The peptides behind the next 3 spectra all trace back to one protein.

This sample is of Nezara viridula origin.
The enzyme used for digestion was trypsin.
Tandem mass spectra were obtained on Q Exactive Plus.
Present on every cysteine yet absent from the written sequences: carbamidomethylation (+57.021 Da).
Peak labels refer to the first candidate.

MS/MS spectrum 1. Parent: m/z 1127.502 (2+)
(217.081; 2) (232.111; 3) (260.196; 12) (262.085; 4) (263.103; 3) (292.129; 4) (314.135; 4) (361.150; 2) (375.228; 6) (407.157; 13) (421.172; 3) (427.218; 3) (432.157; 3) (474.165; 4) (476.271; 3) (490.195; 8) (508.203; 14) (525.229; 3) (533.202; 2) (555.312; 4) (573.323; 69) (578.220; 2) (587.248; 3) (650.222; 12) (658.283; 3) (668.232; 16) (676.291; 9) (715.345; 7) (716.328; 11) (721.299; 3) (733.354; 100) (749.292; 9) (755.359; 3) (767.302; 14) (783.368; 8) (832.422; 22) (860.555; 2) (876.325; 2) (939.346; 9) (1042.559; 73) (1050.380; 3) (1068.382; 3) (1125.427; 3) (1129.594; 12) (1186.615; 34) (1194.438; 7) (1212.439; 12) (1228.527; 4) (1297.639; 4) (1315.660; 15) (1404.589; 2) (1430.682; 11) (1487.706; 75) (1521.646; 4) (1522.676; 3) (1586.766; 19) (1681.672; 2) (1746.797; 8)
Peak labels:
- y2, 260.196
- y3, 375.228
- y4, 476.271
- y5, 573.323
- y6, 733.354
- y7, 832.422
- y9, 1042.559
- y10, 1129.594
- y11, 1186.615
- y12, 1315.660
- y13, 1430.682
- y14, 1487.706
- y15, 1586.766
- y16, 1746.797
- b3, 292.129
- b4, 407.157
- b5, 508.203
- b6, 668.232
- b7, 767.302
- b9, 939.346
- b10, 1068.382
- b11, 1125.427
- b12, 1212.439
- b15, 1521.646
- b16, 1681.672
- y5-H2O, 555.312
- y6-H2O, 715.345
- y6-NH3, 716.328
- y12-H2O, 1297.639
- b5-H2O, 490.195
- b6-H2O, 650.222
- b7-H2O, 749.292
- b10-H2O, 1050.380
- b12-H2O, 1194.438
- b14-H2O, 1404.589
- DT internal, 217.081
- TC internal, 262.085
- FD internal, 263.103
- PTD internal, 314.135
- TCV internal, 361.150
- GFDT internal, 421.172
- PTDL internal, 427.218
- CVGD internal, 432.157
- CPTD internal, 474.165
Suggested sequence: SGFDTCVGDEGSPLVCPTDLK
Reliability: 99%

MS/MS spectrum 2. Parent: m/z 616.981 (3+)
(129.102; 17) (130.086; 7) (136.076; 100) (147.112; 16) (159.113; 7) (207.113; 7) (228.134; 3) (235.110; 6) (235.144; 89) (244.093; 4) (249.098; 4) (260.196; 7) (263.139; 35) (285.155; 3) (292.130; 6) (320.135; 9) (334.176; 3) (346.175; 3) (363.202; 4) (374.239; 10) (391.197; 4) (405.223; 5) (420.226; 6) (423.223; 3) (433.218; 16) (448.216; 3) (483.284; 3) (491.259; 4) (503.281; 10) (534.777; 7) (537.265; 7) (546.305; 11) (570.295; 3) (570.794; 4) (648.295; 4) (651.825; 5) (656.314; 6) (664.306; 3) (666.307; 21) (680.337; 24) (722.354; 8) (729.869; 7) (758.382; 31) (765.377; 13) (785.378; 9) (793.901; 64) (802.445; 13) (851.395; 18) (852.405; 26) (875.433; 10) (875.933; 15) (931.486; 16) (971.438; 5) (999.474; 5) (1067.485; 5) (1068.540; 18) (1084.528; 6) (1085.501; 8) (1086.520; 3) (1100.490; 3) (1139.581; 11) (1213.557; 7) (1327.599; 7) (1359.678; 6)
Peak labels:
- y1, 147.112
- y2, 260.196
- y3, 374.239
- y4, 503.281
- y6, 802.445
- y7, 931.486
- y8, 1068.540
- y8++, 534.777
- y9, 1139.581
- y9++, 570.295
- y10++, 651.825
- y11, 1359.678
- y11++, 680.337
- y12++, 729.869
- y13++, 758.382
- y14++, 793.901
- y15++, 875.433
- b2, 263.139
- b3, 334.176
- b4, 391.197
- y1-H2O, 129.102
- y1-NH3, 130.086
- a2, 235.144
- a4, 363.202
- NI internal, 228.134
- EN internal, 244.093
- AGVG internal, 285.155
- YAG internal, 292.130
- imm(Y), 136.076
- y9++ M+1, 570.794
- y15++ M+1, 875.933
Suggested sequence: VYAGVGYAHEWIENIK
Reliability: 99%

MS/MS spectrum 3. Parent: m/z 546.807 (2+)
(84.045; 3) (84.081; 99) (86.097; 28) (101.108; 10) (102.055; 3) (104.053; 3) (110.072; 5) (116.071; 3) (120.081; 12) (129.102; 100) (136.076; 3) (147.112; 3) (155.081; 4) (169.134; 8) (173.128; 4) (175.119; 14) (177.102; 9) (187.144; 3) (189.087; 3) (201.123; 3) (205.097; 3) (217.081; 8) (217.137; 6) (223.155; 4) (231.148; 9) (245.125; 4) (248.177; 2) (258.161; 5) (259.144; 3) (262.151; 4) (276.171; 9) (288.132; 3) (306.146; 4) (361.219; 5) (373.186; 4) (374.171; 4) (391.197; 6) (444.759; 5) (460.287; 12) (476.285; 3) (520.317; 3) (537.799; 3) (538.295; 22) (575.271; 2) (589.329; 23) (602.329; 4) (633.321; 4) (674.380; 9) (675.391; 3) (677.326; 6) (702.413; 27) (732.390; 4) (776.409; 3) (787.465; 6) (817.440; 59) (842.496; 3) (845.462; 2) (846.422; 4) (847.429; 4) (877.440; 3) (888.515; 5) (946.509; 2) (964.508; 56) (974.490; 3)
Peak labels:
- y1, 175.119
- y2, 262.151
- y3, 361.219
- y4, 460.287
- y5, 589.329
- y6, 702.413
- y7, 817.440
- y8, 964.508
- b2, 276.171
- b3, 391.197
- b5, 633.321
- b6, 732.390
- y2-NH3, 245.125
- b2-H2O, 258.161
- b2-NH3, 259.144
- b3-H2O, 373.186
- b3-NH3, 374.171
- a1, 101.108
- a2, 248.177
- prec-H2O++, 537.799
- prec-NH3++, 538.295
- imm(E-H2O), 84.045
- imm(K-NH3), 84.081
- imm(L/I), 86.097
- imm(E), 102.055
- imm(F), 120.081
Suggested sequence: KFDIEVVSR
Reliability: 99%

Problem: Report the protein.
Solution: Peptidase S1 domain-containing protein (NEZAVI_LOCUS7590, A0A9P0H925).

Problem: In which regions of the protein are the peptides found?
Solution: KFDIEVVSR (273-281), SGFDTCVGDEGSPLVCPTDLK (310-330), VYAGVGYAHEWIENIK (355-370).

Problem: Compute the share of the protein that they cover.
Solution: 46 of its 375 residues (12%).